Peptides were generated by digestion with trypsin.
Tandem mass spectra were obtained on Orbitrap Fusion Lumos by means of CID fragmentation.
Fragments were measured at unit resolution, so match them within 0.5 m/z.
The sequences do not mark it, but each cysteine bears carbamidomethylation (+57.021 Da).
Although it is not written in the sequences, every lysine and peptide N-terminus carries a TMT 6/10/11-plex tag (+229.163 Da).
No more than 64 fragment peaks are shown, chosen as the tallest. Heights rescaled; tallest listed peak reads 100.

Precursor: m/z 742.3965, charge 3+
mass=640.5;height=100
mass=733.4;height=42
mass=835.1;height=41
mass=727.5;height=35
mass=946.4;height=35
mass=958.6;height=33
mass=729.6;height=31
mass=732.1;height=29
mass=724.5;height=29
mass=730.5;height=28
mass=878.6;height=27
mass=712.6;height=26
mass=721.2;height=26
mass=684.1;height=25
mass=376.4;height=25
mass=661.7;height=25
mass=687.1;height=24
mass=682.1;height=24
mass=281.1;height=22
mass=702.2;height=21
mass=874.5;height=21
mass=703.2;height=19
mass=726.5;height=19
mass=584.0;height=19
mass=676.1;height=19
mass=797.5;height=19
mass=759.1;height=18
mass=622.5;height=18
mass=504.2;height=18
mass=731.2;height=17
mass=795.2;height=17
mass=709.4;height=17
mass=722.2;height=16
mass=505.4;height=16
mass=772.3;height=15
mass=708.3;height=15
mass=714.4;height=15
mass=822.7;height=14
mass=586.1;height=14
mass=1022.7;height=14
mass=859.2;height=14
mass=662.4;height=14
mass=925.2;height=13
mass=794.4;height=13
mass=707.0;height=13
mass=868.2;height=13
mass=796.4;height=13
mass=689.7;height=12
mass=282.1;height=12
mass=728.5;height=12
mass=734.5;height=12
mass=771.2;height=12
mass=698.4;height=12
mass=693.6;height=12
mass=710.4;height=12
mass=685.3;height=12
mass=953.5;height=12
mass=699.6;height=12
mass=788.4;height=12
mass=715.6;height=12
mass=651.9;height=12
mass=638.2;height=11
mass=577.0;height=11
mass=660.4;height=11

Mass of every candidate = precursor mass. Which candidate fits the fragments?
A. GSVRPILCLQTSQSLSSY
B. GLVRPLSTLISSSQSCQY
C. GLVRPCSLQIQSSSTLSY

GLVRPLSTLISSSQSCQY, choice B.

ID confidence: 99%
Fragment annotation:
* 584.0 = b(9)++
* 640.5 = b(10)++
* 684.1 = b(11)++
* 727.5 = b(12)++
* 771.2 = b(13)++
* 772.3 = y(6)
* 835.1 = b(14)++
* 859.2 = y(7)
* 878.6 = b(15)++
* 946.4 = y(8)
* 958.6 = b(16)++
* 1022.7 = b(17)++